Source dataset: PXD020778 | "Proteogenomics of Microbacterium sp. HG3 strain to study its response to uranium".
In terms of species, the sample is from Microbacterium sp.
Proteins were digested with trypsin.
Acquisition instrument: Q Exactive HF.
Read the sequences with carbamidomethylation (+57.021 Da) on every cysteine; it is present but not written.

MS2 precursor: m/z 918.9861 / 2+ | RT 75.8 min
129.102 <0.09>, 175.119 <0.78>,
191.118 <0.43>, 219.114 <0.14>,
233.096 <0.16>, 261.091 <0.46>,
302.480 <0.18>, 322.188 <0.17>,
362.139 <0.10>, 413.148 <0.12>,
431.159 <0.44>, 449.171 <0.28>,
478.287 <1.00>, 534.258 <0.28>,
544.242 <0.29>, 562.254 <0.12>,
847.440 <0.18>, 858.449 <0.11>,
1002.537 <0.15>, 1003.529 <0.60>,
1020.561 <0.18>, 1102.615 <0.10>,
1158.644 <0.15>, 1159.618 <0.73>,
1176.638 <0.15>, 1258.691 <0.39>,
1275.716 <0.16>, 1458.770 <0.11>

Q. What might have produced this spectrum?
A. {"METSIVGVGVGITDRFR": "99%"}

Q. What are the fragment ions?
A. 175.119 y(1) | 233.096 a(2) | 261.091 b(2) | 322.188 y(2) | 362.139 b(3) | 431.159 b(4)-18 | 449.171 b(4) | 478.287 y(3) | 534.258 a(5) | 544.242 b(5)-18 | 562.254 b(5) | 847.440 y(7)-17 | 1002.537 y(9)-18 | 1003.529 y(9)-17 | 1020.561 y(9) | 1158.644 y(11)-18 | 1159.618 y(11)-17 | 1176.638 y(11) | 1258.691 y(12)-17 | 1275.716 y(12)

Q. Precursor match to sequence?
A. A theoretical m/z of 918.9855 puts the error at +0.7 ppm.

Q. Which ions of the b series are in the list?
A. b2, b3, b4 and b5.

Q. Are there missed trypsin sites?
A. 1 left uncut: after R15.